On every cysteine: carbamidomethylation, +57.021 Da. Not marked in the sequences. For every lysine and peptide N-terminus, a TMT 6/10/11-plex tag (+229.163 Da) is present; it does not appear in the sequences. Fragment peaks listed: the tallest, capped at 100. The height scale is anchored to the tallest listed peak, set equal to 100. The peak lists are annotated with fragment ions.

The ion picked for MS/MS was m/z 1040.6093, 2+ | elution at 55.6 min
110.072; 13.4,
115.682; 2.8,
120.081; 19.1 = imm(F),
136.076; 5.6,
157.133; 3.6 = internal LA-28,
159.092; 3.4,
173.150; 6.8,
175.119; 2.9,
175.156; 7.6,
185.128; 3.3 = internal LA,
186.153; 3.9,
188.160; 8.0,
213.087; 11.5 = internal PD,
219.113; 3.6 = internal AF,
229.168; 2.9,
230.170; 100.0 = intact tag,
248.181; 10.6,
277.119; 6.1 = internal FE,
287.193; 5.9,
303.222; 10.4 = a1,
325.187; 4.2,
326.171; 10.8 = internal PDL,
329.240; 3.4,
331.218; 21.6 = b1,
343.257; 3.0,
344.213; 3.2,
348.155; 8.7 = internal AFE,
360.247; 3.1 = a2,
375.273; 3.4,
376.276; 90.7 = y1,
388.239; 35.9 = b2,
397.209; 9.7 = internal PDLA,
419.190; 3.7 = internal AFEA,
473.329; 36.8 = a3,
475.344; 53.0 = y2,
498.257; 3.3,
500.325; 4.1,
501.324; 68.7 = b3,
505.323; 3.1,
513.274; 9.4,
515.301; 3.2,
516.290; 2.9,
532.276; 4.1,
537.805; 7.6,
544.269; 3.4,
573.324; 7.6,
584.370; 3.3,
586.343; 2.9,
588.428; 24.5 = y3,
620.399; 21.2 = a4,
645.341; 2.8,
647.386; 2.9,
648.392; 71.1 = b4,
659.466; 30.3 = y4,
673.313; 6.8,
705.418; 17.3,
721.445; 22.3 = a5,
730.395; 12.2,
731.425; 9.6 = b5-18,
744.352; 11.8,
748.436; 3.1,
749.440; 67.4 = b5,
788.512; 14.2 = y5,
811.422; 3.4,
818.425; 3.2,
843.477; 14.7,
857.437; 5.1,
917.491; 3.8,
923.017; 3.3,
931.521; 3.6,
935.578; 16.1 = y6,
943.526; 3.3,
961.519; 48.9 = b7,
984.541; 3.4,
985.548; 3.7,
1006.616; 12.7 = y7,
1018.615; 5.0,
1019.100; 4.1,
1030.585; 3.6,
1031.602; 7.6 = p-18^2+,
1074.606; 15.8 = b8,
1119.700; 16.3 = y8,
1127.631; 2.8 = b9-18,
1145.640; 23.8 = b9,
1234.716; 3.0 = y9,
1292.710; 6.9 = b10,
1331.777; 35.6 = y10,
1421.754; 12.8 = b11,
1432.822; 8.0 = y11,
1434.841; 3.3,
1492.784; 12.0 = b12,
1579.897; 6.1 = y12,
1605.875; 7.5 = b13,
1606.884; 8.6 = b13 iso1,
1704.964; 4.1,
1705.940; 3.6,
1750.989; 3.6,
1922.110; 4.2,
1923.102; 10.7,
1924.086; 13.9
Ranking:
- TGLFTPDLAFEAIVK, probability 0.99
Modified residues: only the fixed ones
Monoisotopic mass: 2079.2022 Da
Share of listed intensity explained: 77%
Cleavages seen: 14 of 14
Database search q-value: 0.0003
Order not fixed by the main ion series: none

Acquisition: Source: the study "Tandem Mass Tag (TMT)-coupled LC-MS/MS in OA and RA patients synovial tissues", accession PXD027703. The sample analysed here came from Homo sapiens. Conditions of this sample: run type: fraction series; material: synovial tissue; mixed groups: rheumatoid arthritis pools and osteoarthritis pools; extract: high pH reversed-phase peptide fraction. The proteins underwent trypsin digestion. MS2 spectra: HCD, acquired on Q Exactive.